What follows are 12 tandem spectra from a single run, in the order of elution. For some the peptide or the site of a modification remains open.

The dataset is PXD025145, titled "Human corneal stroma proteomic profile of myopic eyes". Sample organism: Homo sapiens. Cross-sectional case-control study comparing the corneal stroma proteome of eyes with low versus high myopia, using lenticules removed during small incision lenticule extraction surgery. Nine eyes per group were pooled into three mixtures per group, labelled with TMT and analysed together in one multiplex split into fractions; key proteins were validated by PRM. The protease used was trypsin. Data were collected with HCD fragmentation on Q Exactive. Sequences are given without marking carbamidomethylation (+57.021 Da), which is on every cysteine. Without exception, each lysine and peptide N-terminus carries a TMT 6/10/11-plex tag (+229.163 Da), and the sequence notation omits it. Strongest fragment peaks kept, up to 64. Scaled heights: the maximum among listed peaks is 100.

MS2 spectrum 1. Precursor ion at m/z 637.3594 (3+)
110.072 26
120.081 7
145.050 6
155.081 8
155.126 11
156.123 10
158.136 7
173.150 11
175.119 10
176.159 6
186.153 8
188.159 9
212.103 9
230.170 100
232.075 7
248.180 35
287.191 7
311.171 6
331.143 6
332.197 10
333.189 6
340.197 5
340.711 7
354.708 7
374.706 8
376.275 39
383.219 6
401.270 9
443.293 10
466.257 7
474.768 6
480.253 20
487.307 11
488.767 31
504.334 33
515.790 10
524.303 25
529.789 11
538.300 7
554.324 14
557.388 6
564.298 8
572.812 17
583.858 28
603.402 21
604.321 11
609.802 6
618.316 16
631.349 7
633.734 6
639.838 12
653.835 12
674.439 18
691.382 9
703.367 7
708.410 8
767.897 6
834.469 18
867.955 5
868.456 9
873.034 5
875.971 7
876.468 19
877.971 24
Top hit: GRQHGPNVCAVQK as its M+1 isotope (99%)
Elemental formula: C75[13C]8H139N25[15N]2O22S
Intensity explained: 57%
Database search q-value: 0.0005
Protein: Transforming growth factor-beta-induced protein ig-h3 (TGFBI, Q15582)
Position in protein: 41-53
Identified fragments: cleaved tag (230.170); y1+ (376.275); y2+ (504.334); b7++ (488.767); immonium H (110.072); y3+ (603.402); b7-NH3++ (480.253); y4+ (674.439); y5+ (834.469); b9++ (618.316); b3-NH3+ (554.324); b10++ (653.835); b8-NH3++ (529.789); y2-NH3+ (487.307); b2+ (443.293); b4-NH3+ (691.382); internal PN (212.103); b5-NH3++ (374.706); b4+ (708.410); internal GP (155.081); b4++ (354.708); b8++ (538.300); internal CA (232.075); b11++ (703.367); prec-NH3+++ (631.349); b1+ (287.191); b5++ (383.219); internal VCA (331.143); b9-NH3++ (609.802); internal PNV (311.171)

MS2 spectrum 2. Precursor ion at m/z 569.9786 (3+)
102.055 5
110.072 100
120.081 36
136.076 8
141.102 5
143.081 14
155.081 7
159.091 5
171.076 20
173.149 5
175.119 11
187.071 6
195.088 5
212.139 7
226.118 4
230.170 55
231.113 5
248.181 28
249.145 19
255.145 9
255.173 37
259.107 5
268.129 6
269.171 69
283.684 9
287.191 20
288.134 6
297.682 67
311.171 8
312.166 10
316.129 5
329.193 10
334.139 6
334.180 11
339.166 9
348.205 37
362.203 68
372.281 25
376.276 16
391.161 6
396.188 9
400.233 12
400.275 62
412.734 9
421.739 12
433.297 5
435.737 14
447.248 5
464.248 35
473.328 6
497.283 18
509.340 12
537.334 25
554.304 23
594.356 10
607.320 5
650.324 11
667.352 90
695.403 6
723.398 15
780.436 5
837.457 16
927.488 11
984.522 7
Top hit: no confident match

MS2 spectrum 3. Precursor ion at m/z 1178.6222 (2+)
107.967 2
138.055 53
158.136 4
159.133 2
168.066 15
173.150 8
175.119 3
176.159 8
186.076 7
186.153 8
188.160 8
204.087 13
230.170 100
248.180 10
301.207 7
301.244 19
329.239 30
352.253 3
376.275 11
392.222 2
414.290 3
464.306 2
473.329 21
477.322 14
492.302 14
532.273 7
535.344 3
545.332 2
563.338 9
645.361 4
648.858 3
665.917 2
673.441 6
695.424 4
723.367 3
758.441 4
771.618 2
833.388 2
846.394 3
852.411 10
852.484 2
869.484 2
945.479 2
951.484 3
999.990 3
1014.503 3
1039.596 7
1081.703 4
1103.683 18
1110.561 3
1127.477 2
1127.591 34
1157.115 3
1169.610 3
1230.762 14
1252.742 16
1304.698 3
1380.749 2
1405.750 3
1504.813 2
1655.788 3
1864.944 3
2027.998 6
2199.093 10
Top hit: none found

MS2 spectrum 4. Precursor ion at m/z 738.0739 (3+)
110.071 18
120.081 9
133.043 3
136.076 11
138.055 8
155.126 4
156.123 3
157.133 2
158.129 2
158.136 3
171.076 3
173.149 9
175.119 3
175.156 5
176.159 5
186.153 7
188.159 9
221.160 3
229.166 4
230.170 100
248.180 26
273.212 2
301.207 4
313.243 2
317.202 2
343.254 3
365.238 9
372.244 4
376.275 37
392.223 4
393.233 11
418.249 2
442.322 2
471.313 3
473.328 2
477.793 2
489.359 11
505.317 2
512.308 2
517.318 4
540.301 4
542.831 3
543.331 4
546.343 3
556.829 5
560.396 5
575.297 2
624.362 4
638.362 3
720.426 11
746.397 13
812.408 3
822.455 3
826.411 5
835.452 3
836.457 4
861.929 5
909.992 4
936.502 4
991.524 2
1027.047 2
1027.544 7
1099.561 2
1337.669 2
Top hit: YFGKGTYTDCAIK as its M+1 isotope (99%)
Elemental formula: C93[13C]12H162N19[15N]3O27S
Intensity explained: 59%
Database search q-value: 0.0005
Protein: Collagen alpha-1(VI) chain (COL6A1, P12109)
Position in protein: 122-134
Identified fragments: cleaved tag (230.170); y1+ (376.275); b9++ (746.397); y4+ (720.426); b1+ (393.233); y2+ (489.359); immonium Y (136.076); immonium F (120.081); a1+ (365.238); y3+ (560.396); b11++ (861.929); b10++ (826.411); b6++ (556.829); b2+ (540.301); y12++ (909.992); y11++ (836.457); y6+ (936.502); y5+ (835.452); b7++ (638.362); immonium C(cam) (133.043); y7+ (1099.561); a2+ (512.308); b4++ (477.793)

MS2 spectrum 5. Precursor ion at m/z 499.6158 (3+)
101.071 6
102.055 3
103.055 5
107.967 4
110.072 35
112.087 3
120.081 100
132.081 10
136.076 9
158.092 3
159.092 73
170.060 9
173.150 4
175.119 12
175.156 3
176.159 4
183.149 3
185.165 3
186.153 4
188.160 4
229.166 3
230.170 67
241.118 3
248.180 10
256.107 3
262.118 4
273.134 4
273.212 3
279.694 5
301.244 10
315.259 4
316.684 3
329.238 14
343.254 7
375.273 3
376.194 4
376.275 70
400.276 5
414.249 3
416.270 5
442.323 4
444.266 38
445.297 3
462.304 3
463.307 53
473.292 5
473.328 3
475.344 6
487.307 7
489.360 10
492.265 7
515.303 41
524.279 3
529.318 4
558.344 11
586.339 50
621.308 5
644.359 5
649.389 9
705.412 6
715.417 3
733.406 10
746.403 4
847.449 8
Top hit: VDAAFNWSK as its M+1 isotope (99%)
Elemental formula: C64[13C]8H108N14[15N]2O18
Intensity explained: 71%
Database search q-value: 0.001
Protein: 72 kDa type IV collagenase (MMP2, P08253)
Position in protein: 568-576
Identified fragments: immonium F (120.081); immonium W (159.092); y1+ (376.275); cleaved tag (230.170); y2+ (463.307); b4+ (586.339); b3+ (515.303); b2+ (444.266); b1+ (329.238); a4+ (558.344); a1+ (301.244); b5+ (733.406); y3+ (649.389); b6+ (847.449); a3+ (487.307); a5+ (705.412); a2+ (416.270); internal FN (262.118); y4-NH3+ (746.403); y2-H2O+ (445.297); y3-NH3++ (316.684)

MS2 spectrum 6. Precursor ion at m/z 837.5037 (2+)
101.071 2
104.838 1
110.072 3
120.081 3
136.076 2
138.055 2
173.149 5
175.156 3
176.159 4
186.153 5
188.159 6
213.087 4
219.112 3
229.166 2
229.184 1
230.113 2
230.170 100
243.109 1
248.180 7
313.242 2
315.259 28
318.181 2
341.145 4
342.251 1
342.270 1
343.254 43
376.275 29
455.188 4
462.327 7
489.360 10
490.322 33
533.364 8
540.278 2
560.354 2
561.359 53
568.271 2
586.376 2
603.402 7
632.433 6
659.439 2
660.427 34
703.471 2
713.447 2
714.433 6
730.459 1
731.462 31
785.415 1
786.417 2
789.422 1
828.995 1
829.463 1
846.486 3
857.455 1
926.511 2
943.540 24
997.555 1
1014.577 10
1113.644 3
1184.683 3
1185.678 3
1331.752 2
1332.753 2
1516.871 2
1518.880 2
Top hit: LFAVAPN[Deamidated]QNLK (60%); alternatively LFAVAPNQ[Deamidated]NLK (35%)
Too few site-determining ions to place the modification firmly.
Protein: Collagen alpha-2(VI) chain (COL6A2, P12110)
Position in protein: 187-197
Identified fragments (top candidate): cleaved tag (230.170); b3+ (561.359); b1+ (343.254); b4+ (660.427); b2+ (490.322); b5+ (731.462); y1+ (376.275); a1+ (315.259); b7+ (943.540); y2+ (489.360); y7+ (1014.577); a3+ (533.364); y3+ (603.402); a2+ (462.327); a4+ (632.433); y4-NH3+ (714.433); internal PN[Deamidated]Q (341.145); internal PN[Deamidated]QN (455.188); internal PN[Deamidated] (213.087); y8+ (1113.644); immonium F (120.081); y5+ (846.486); internal FA (219.112); y9+ M+1 (1185.678); y9+ (1184.683); b7-NH3+ (926.511); y10+ M+1 (1332.753); y10+ (1331.752); internal PN[Deamidated]QNL (568.271); b5-H2O+ (713.447); immonium Q (101.071); internal FAV (318.181); y3-NH3+ (586.376); a5+ (703.471); prec-NH3++ (828.995); y7-NH3+ (997.555); y5-NH3+ (829.463); internal QN (243.109)

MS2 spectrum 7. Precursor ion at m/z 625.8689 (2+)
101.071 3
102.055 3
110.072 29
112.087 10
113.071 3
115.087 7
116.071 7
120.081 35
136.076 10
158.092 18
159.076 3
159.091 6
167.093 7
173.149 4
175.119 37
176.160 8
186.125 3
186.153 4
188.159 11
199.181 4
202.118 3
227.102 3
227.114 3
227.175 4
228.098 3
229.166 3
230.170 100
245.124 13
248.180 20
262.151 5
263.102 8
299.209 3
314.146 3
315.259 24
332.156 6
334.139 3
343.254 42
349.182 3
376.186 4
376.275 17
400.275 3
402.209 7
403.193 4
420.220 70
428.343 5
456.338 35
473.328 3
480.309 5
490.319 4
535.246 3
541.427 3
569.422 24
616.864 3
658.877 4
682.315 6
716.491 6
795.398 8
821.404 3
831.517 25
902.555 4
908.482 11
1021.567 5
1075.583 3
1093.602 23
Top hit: LVVPELSSR with a sodium ion in place of a proton (+21.982 Da); the site is not settled (70%); alternatively LLISFASDR (5%)
The evidence is split between these peptides.
Identified fragments (top candidate): cleaved tag (230.170); b1+ (343.254); y1+ (175.119); a1+ (315.259); y1-NH3+ (158.092); y2-NH3+ (245.124); y8+ (908.482); immonium R-NH3 (112.087); y3-NH3+ (332.156); y2+ (262.151); b6+ (902.555); y3+ (349.182); prec-H2O++ (616.864)

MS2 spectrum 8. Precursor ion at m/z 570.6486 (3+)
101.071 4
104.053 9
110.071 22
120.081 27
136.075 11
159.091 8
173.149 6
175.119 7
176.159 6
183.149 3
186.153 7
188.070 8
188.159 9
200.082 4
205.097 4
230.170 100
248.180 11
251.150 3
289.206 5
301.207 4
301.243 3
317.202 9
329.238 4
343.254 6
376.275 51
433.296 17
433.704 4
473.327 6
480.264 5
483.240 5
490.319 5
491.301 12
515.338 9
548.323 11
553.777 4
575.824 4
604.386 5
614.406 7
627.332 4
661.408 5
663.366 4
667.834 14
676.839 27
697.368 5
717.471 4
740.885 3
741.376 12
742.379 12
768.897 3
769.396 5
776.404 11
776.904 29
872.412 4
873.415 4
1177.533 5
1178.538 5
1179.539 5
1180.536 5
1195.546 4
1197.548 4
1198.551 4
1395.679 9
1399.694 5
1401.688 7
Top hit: no reliable match

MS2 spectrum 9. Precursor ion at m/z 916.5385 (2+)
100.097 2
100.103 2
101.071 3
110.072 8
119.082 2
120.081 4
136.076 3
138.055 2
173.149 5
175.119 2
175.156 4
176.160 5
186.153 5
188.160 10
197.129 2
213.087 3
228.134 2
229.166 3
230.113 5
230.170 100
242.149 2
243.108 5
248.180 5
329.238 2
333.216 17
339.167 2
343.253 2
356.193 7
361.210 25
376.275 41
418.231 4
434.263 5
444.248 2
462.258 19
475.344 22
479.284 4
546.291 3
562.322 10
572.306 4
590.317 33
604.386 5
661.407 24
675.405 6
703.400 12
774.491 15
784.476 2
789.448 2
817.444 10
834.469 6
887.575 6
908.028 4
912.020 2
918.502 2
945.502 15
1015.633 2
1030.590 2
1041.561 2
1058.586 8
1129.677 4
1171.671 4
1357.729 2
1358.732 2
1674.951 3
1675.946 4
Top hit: MTQLNQLLGEVK (99%)
Elemental formula: C75[13C]8H144N18[15N]2O23S
Intensity explained: 81%
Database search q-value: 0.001
Protein: Thrombospondin-4 (THBS4, P35443)
Position in protein: 227-238
Identified fragments: cleaved tag (230.170); y1+ (376.275); b3+ (590.317); b1+ (361.210); y4+ (661.407); y2+ (475.344); b2+ (462.258); a1+ (333.216); b6+ (945.502); y5+ (774.491); b4+ (703.400); b5+ (817.444); a3+ (562.322); b7+ (1058.586); internal QLN (356.193); y6+ (887.575); a4+ (675.405); y3+ (604.386); a2+ (434.263); internal TQ (230.113); internal NQ (243.108); b3-H2O+ (572.306); prec-NH3++ (908.028); y8+ (1129.677); b8+ (1171.671); immonium Q (101.071); b2-H2O+ (444.248); y7+ (1015.633); a5+ (789.448); b10+ M+1 (1358.732); internal LN (228.134); a7+ (1030.590); b10+ (1357.729); b7-NH3+ (1041.561); internal QL (242.149)

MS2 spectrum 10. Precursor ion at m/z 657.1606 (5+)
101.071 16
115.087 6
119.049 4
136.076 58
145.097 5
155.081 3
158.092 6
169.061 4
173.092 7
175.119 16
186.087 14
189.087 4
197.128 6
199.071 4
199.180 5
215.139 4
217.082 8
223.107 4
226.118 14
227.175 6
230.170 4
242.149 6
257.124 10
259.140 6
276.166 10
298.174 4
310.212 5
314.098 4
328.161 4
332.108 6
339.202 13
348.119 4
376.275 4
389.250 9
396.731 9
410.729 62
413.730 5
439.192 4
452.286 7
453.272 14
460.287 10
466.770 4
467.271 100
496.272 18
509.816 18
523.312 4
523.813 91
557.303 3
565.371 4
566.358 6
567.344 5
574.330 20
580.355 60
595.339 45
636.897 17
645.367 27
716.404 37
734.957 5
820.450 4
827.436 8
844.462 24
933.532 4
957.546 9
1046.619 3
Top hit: EHVPQLLLLLTAGQSEDSYLQAANALTR as its M+1 isotope (98%)
Elemental formula: C142[13C]4H239N38[15N]O46
Intensity explained: 90%
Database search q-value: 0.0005
Protein: Collagen alpha-3(VI) chain (COL6A3, P12111)
Position in protein: 741-768
Identified fragments: b6++ (467.271); b7++ (523.813); b5++ (410.729); b8++ (580.355); immonium Y (136.076); b3+ (595.339); y7+ (716.404); y6+ (645.367); y8+ (844.462); y5+ (574.330); b2+ (496.272); b9++ (636.897); y1+ (175.119); immonium Q (101.071); internal GQ (186.087); internal PQ (226.118); internal PQL (339.202); internal AGQ (257.124); y2+ (276.166); y4+ (460.287); y9+ (957.546); y3+ (389.250); internal SE (217.082); y8-NH3+ (827.436); internal TA (173.092); internal PQLL (452.286); internal VP (197.128); internal QL (242.149); y2-NH3+ (259.140); y1-NH3+ (158.092); internal SED (332.108); internal LL (227.175); internal TA-CO (145.097); y8-H2O++ (413.730); b11-H2O++ (734.957); internal LL-CO (199.180); a3+ (567.344); cleaved tag (230.170); internal SED-H2O (314.098); internal SE-CO (189.087); internal SE-H2O (199.071); internal PQLLL (565.371); internal LT (215.139); internal AANA (328.161); b5+ (820.450); b3++ (298.174); b6+ (933.532); y5-NH3+ (557.303); internal TA-H2O (155.081); b7+ (1046.619)

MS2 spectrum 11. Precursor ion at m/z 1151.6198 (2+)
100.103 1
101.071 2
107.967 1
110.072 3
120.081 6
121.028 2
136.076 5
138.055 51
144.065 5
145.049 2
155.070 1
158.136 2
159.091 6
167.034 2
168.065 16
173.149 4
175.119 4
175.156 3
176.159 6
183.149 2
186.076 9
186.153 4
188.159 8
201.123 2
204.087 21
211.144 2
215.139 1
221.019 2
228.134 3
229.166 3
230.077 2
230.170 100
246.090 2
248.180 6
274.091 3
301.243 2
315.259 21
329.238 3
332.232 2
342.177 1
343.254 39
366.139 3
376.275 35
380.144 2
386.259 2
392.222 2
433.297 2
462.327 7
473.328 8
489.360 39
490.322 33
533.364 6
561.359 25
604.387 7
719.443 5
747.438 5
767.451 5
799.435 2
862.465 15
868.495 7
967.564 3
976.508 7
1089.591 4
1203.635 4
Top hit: LFAWDNLNMVTYDIK as its M+1 isotope (99%)
Elemental formula: C102[13C]8H167N21[15N]2O28S
Intensity explained: 67%
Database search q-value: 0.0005
Protein: Myocilin (MYOC, Q99972)
Position in protein: 486-500
Identified fragments: cleaved tag (230.170); b1+ (343.254); y2+ (489.360); y1+ (376.275); b2+ (490.322); b3+ (561.359); a1+ (315.259); b5+ (862.465); b6+ (976.508); y3+ (604.387); a2+ (462.327); y5+ (868.495); a3+ (533.364); immonium F (120.081); immonium W (159.091); y4+ (767.451); immonium Y (136.076); a4+ (719.443); b4+ (747.438); b7+ (1089.591); b8+ (1203.635); internal NL (228.134); y6+ (967.564); internal VT (201.123); internal TYD (380.144); internal DN (230.077); internal NM (246.090); internal NLN (342.177)

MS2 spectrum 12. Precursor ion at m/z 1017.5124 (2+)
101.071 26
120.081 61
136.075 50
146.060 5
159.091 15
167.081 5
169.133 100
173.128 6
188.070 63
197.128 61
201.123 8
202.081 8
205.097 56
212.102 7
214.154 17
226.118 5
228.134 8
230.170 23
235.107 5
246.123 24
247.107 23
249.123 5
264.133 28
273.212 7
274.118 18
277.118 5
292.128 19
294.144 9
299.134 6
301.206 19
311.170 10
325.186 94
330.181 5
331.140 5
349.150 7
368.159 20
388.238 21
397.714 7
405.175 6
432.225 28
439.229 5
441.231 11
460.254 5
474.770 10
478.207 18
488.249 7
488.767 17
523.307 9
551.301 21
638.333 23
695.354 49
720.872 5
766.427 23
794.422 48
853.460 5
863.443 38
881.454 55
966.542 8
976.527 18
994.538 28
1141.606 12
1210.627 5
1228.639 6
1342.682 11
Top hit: ASYSGVSLFSNPVQYW (99%)
Elemental formula: C93[13C]4H137N20[15N]O27
Intensity explained: 80%
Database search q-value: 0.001
Protein: Decorin (DCN, P07585)
Position in protein: 322-337
Identified fragments: internal PV-CO (169.133); internal PVQ (325.186); internal PV (197.128); immonium F (120.081); y1+ (205.097); b7+ (881.454); immonium Y (136.075); b5+ (695.354); b6+ (794.422); b7-H2O+ (863.443); b8+ (994.538); internal QY-CO (264.133); immonium Q (101.071); cleaved tag (230.170); b4+ (638.333); a6+ (766.427); b2+ (388.238); b3+ (551.301); y2+ (368.159); internal QY (292.128); b1+ (301.206); y3-H2O+ (478.207); b8-H2O+ (976.527); immonium W (159.091); b9+ (1141.606); b11+ (1342.682); internal NPV (311.170); a3+ (523.307); internal VQ (228.134); internal SL (201.123); internal SN (202.081); a8+ (966.542); a1+ (273.212); internal PVQY (488.249); internal FSN (349.150); internal NP (212.102); internal SL-CO (173.128); b10+ (1228.639); internal SNP (299.134); internal FS (235.107); a7+ (853.460); b10-H2O+ (1210.627); internal FSN-H2O (331.140); internal NPVQ (439.229)